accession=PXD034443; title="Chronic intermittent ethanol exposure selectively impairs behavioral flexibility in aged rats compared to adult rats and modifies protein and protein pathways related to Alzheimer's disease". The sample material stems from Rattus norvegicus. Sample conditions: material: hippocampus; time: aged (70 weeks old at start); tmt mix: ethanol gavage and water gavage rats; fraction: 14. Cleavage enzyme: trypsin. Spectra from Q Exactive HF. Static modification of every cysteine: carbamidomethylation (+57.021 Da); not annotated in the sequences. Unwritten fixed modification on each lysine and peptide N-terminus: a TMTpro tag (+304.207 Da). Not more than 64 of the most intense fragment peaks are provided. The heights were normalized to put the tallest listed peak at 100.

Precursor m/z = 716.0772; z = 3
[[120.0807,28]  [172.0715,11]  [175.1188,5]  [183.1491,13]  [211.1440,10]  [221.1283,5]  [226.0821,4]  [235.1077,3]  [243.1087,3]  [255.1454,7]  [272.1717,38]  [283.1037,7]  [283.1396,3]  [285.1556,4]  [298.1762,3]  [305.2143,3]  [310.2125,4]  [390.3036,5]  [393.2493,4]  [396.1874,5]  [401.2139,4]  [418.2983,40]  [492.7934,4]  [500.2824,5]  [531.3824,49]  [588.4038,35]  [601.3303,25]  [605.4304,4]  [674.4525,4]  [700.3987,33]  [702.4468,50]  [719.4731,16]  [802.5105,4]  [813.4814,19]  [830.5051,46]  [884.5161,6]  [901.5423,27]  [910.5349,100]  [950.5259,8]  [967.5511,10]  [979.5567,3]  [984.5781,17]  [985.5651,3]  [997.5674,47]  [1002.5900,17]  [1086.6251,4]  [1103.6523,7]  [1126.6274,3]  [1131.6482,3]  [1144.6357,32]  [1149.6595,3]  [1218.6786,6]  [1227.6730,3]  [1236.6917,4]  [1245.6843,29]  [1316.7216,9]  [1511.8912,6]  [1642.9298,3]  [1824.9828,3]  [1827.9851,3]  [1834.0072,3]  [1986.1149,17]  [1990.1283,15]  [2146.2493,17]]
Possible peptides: {"LLGNQATFSPIVTVEPR": "very high"}
Calculated monoisotopic mass: 2145.2118 Da | Protein match: Ankyrin 1 (Ank1, A0A8I5ZJ94) | Residues: 1162-1178 | Species: Rattus norvegicus | Measured neutral mass: 2145.210 Da
Fragment ions: 175.1188 -> y1, 272.1717 -> y2, 401.2139 -> y3, 500.2824 -> y4, 601.3303 -> y5, 700.3987 -> y6, 813.4814 -> y7, 910.5349 -> y8, 997.5674 -> y9, 1144.6357 -> y10, 1245.6843 -> y11, 1316.7216 -> y12, 418.2983 -> b1, 531.3824 -> b2, 588.4038 -> b3, 702.4468 -> b4, 830.5051 -> b5, 901.5423 -> b6, 1002.5900 -> b7, 1149.6595 -> b8, 1236.6917 -> b9, 255.1454 -> y2-NH3, 979.5567 -> y9-H2O, 1126.6274 -> y10-H2O, 1227.6730 -> y11-H2O, 884.5161 -> b6-NH3, 984.5781 -> b7-H2O, 985.5651 -> b7-NH3, 1131.6482 -> b8-H2O, 1218.6786 -> b9-H2O, 390.3036 -> a1, 674.4525 -> a4, 802.5105 -> a5, 172.0715 -> int GN, 183.1491 -> int PI-CO, 211.1440 -> int PI, 235.1077 -> int FS, 243.1087 -> int NQ, 285.1556 -> int LGN, 298.1762 -> int SPI, 310.2125 -> int PIV, 120.0807 -> imm. F, 305.2143 -> tag ion